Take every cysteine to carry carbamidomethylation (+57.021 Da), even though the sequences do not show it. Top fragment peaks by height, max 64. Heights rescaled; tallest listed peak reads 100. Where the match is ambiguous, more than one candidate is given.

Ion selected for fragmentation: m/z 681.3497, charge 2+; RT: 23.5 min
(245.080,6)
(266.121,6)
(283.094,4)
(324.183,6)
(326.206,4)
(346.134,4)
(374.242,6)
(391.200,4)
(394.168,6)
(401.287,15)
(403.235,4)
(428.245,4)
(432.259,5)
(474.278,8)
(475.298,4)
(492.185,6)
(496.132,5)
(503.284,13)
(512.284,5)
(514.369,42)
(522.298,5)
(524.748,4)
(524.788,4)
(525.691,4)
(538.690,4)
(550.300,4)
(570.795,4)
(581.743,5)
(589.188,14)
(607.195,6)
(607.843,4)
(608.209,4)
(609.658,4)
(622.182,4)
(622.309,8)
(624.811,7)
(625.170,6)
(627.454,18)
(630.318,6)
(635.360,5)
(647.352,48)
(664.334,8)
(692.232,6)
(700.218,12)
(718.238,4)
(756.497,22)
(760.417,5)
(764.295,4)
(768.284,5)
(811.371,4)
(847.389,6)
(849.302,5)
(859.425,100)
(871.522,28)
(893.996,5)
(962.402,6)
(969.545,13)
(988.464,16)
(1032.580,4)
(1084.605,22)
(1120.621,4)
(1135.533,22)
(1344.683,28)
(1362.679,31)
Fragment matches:
ion	m/z
y_5²⁺	324.183
b_3	374.242
y_3	403.235
b_4	503.284
y_4	550.300
y_10²⁺	624.811
y_5-NH3	630.318
y_5	647.352
y_7	859.425
y_8	988.464
y_9	1135.533
Interpretation: LLFEPDPFIDR - fairly confident, 90%
Modifications: none; Mass error: -13.1 ppm; Bond coverage: 7 of 10; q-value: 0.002; Protein: Enolase C-terminal domain-containing protein (Amuc_1816, B2UN23); Location: 276-286; Precursor neutral mass: 1360.685 Da; Residues whose order the peaks leave open: P5-D6, I9-R11

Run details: The specimen is from Akkermansia muciniphila ATCC BAA-835. Experimental condition: strain: ATCC BAA-835; treatment: monoculture; medium: BHI base medium; material: cell pellet; time: 24 h. Proteins were subjected to digestion with trypsin. Run on timsTOF Pro.